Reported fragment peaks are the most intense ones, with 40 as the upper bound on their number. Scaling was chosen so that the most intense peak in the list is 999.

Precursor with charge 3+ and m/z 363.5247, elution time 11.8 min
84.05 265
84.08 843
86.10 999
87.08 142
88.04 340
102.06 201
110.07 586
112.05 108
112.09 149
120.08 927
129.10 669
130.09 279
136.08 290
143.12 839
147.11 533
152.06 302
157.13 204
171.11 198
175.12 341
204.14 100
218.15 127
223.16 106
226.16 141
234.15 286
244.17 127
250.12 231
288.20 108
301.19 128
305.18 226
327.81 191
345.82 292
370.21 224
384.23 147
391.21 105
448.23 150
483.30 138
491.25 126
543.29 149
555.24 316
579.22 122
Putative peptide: KPSGLN(+0.98)GEASK (0.98)
Molecular formula: C45H77N13O18; Theoretical neutral mass: 1087.5510 Da; Precursor error: +1.2 ppm; Cleavages seen: 7 of 10; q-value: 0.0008; Species: Homo sapiens; Measured neutral mass: 1087.552 Da; Stretches of unproven order: K1-P2, S3-G4, G7-E8
Assigned peaks:
84.05 265 immonium E-H2O
84.08 843 immonium K-NH3
86.10 999 immonium L/I
87.08 142 unknown
88.04 340 unknown
102.06 201 immonium E
110.07 586 unknown
112.05 108 unknown
112.09 149 unknown
120.08 927 unknown
129.10 669 y1-H2O
130.09 279 y1-NH3
136.08 290 unknown
143.12 839 unknown
147.11 533 y1
152.06 302 unknown
157.13 204 unknown
171.11 198 unknown
175.12 341 unknown
204.14 100 unknown
218.15 127 unknown
223.16 106 unknown
226.16 141 b2
234.15 286 y2
244.17 127 unknown
250.12 231 unknown
288.20 108 unknown
301.19 128 unknown
305.18 226 y3
327.81 191 unknown
345.82 292 unknown
370.21 224 b4
384.23 147 unknown
391.21 105 unknown
448.23 150 unknown
483.30 138 b5
491.25 126 y5
543.29 149 unknown
555.24 316 unknown
579.22 122 unknown

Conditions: Taxonomy: Homo sapiens. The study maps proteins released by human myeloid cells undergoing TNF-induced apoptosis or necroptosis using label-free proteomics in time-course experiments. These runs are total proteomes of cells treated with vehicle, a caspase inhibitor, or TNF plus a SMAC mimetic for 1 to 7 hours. Experimental condition: time: 3 h; method: label-free. Proteins were cut into peptides with trypsin. For these spectra the fragmentation method was HCD.